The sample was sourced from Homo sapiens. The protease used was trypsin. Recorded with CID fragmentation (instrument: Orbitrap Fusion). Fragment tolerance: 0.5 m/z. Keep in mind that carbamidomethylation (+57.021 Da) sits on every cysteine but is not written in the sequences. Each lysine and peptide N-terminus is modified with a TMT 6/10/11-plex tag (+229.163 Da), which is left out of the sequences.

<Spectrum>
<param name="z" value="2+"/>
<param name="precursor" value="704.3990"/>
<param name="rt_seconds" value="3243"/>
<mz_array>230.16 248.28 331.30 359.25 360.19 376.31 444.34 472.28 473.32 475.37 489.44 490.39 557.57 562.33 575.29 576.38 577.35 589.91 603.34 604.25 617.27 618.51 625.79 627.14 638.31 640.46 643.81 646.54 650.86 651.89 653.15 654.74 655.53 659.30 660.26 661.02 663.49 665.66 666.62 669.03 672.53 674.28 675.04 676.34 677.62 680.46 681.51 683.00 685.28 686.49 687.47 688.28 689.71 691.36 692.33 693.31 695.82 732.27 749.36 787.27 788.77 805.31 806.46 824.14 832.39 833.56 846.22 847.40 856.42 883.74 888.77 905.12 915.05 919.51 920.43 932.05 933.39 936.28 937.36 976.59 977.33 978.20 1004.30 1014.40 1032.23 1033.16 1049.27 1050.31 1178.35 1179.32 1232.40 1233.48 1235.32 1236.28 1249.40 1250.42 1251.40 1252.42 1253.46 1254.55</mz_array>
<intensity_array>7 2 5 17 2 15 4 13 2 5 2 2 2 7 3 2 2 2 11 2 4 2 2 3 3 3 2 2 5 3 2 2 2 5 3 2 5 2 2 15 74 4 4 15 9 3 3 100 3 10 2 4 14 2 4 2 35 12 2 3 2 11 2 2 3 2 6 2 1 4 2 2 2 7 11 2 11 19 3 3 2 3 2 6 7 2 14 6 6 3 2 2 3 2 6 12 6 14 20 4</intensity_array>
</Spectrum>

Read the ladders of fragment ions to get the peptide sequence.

The neutral mass calculated from the precursor m/z 704.3990 and charge 2+ is 1406.783 Da.

y series | from C-terminus | start H2O + H+ (19.018):
y1 376.31: +357.29 = K(+229.16)
y2 475.37: +99.06 = V
y3 562.33: +86.96 = S
y4 676.34: +114.01 = N
y5 805.31: +128.97 = E
y6 936.28: +130.97 = M
y7 1049.27: +112.99 = L/I
MH+ minus the last y ion: 358.52 = E with the terminal +229.16

b ladder as read from the N-terminus, with a proton (1.007) as the base:
b2 472.28: +471.27 = a gap that could be E + L/I, or N + Q, after taking off the terminal +229.16
b3 603.34: +131.06 = M
b4 732.27: +128.93 = E
b5 846.22: +113.95 = N
b6 933.39: +87.17 = S
From the final b ion to the whole peptide (MH+ minus water): 456.39 = a gap that could be K(+229.16) + V

The peptide assignment is EIMENSVK, for which the calculated mass is 1406.784 Da. The mass differences alone cannot distinguish L from I.

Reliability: 0.99
Assigned peaks: b1 or y1-NH3 (359.25), y1 (376.31), a2 (444.34), b2 (472.28), b2 isotope (473.32), y2 (475.37), y3 (562.33), a3 (575.29), b3 (603.34), b3 isotope (604.25), y4-NH3 (659.30), y4-NH3 isotope (660.26), y4 (676.34), b4 (732.27), y5 (805.31), y5 isotope (806.46), b5 (846.22), b5 isotope (847.40), b6 (933.39), y6 (936.28), y6 isotope (937.36), b7-H2O (1014.40), y7 (1049.27), y7 isotope (1050.31)